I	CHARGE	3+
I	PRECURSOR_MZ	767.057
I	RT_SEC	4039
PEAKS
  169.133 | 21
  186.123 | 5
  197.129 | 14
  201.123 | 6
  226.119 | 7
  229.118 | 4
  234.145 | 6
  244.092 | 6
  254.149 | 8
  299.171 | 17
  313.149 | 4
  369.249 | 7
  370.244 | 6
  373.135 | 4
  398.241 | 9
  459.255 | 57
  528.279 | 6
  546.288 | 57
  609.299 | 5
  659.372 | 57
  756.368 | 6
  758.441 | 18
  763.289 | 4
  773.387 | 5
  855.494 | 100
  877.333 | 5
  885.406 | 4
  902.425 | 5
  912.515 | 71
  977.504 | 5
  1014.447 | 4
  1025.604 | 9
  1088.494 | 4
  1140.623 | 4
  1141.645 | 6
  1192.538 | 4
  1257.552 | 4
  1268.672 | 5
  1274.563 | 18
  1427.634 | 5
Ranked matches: {"ALNVNGGFEEGADLGPVISPQSK": "near certain"}
Modified residues: none; Molecular formula: C100H159N27O35; Monoisotopic mass: 2298.1492 Da; Cleavages seen: 14 of 22; From protein: methylmalonate-semialdehyde dehydrogenase (CoA acylating) (SMACR_04851, A0A8S8ZY10); Location: 392-414; Neutral mass: 2298.149 Da
Fragment assignments:
  169.133 internal PV-CO
  197.129 internal PV
  201.123 internal IS
  226.119 internal PQ
  229.118 internal DL
  234.145 y2
  244.092 internal GAD
  254.149 internal GPV
  299.171 b3
  313.149 internal SPQ
  370.244 a4
  373.135 internal EGAD
  398.241 b4
  459.255 y4
  528.279 y5-H2O
  546.288 y5
  609.299 b7-NH3
  659.372 y6
  756.368 b8-NH3
  758.441 y7
  773.387 b8
  855.494 y8
  885.406 b9-NH3
  912.515 y9
  1014.447 b10-NH3
  1025.604 y10
  1088.494 b11
  1140.623 y11
  1257.552 b13-NH3
  1268.672 y13
  1274.563 b13
  1427.634 b15-NH3

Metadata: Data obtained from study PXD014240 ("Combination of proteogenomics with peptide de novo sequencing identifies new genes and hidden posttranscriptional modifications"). Sample: Sordaria macrospora. Sample conditions: strain: R19027 (wild type); genotype: wild type; genome: PRJNA391581; material: mycelium; time: 7 days; medium: BMM liquid medium; method: trypsin digestion, pH 8. The sample was digested using trypsin.